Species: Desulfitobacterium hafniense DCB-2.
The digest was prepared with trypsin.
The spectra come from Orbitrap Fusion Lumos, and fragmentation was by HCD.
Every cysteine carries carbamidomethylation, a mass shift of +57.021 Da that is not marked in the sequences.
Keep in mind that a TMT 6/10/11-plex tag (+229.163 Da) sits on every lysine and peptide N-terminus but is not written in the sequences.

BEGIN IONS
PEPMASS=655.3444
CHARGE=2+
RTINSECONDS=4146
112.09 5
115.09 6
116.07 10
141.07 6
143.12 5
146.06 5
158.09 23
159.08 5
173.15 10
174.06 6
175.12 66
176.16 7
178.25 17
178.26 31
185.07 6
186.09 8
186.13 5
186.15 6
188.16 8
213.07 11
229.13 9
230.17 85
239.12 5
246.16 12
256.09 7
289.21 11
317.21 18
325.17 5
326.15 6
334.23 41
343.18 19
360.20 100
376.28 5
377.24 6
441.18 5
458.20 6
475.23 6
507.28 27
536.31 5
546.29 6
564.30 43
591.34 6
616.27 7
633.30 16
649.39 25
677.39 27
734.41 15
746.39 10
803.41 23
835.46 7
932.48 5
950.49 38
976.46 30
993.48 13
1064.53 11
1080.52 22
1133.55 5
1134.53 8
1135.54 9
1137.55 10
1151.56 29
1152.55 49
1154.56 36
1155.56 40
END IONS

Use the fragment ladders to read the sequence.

Precursor at m/z 655.3444 and 2+, hence neutral mass 1308.674 Da.

y series, reading in from the C-terminus, initial value water plus a proton (19.018):
y1 175.12: +156.10 = R
y2 246.16: +71.04 = A
y3 360.20: +114.04 = N
y4 475.23: +115.03 = D
y6 633.30: +158.07 = a gap that may be A + S, or G + T (this step gives no order)
y7 746.39: +113.09 = L/I
y8 803.41: +57.02 = G
y9 993.48: +190.07 = W(+3.99)
Last y ion to MH+: 316.20 = S with the terminal +229.16

The b series goes from the N-terminus, and its starting value is a proton (1.007):
b1 317.21: +316.20 = S with the terminal +229.16
b2 507.28: +190.07 = W(+3.99)
b3 564.30: +57.02 = G
b4 677.39: +113.09 = L/I
b5 734.41: +57.02 = G
b6 835.46: +101.05 = T
b7 950.49: +115.03 = D
b8 1064.53: +114.04 = N
What is left from the last b ion to MH+ less water: 227.14 = a gap that may be A + R, or L/I + N, or Q + V (this step gives no order)

The peptide comes out as SW(kyn)GIGTDNAR, calculated mass 1308.663 Da. The mass differences alone cannot distinguish L from I.

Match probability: 90%
Peak labels:
- 175.12: y1 +R
- 246.16: y2 +A
- 360.20: y3 +N
- 475.23: y4 +D
- 633.30: y6 +GT
- 746.39: y7 +I
- 803.41: y8 +G
- 993.48: y9 +W(kyn)
- 317.21: b1 +S
- 507.28: b2 +W(kyn)
- 564.30: b3 +G
- 677.39: b4 +I
- 734.41: b5 +G
- 835.46: b6 +T
- 950.49: b7 +D
- 1064.53: b8 +N
- 158.09: y1-NH3
- 229.13: y2-NH3
- 343.18: y3-NH3
- 458.20: y4-NH3
- 616.27: y6-NH3
- 976.46: y9-NH3
- 546.29: b3-H2O
- 932.48: b7-H2O
- 289.21: a1
- 536.31: a3
- 649.39: a4
- 141.07: internal GT-H2O
- 159.08: internal GT
- 186.09: internal NA
- 112.09: imm. R-NH3
- 230.17: cleaved tag